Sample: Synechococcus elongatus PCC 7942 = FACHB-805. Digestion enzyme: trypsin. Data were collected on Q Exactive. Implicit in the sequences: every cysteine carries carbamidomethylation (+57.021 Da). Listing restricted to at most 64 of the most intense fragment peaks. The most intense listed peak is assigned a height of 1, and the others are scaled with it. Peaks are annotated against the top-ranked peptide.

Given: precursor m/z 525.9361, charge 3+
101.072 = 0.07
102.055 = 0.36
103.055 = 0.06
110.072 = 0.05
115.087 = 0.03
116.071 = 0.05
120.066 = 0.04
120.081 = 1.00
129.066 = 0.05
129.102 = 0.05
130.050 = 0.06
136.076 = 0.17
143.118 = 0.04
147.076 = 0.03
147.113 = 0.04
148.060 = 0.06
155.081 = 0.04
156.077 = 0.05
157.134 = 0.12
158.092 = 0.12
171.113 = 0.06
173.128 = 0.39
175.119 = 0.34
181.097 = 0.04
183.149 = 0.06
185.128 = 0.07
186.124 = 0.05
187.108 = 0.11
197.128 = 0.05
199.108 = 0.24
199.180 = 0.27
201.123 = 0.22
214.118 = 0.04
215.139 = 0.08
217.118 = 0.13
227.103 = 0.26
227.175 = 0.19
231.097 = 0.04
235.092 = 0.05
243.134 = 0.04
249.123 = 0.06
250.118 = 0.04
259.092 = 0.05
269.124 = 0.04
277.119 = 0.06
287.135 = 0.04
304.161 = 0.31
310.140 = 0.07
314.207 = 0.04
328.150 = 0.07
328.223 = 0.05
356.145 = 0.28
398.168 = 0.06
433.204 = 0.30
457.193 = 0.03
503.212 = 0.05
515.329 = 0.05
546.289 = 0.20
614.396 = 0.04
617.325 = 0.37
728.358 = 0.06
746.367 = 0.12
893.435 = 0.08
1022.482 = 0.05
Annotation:
- y1, 175.119
- y2, 304.161
- y3, 433.204
- y4, 546.289
- y5, 617.325
- y6, 746.367
- y7, 893.435
- y8, 1022.482
- b2, 227.175
- b3, 328.223
- y1-NH3, 158.092
- y2-NH3, 287.135
- y6-H2O, 728.358
- a2, 199.180
- int. AI-CO, 157.134
- int. TP-CO, 171.113
- int. TP-H2O, 181.097
- int. AI, 185.128
- int. LT-H2O, 197.128
- int. TP, 199.108
- int. LT, 215.139
- int. PE, 227.103
- int. EE-CO, 231.097
- int. IE, 243.134
- int. EF-CO, 249.123
- int. EE, 259.092
- int. EF, 277.119
- int. TPE-H2O, 310.140
- int. TPE, 328.150
- int. PEE, 356.145
- int. TPEE, 457.193
- int. PEEF, 503.212
- immonium E, 102.055
- immonium F, 120.081
Peptide: LLTPEEFEAIEER [99%]
Modifications: none | Molecular formula: C70H110N16O25 | Monoisotopic mass: 1574.7828 Da | Intensity explained: 72% | Organism: Synechococcus elongatus | Order not fixed by the main ion series: P4-E5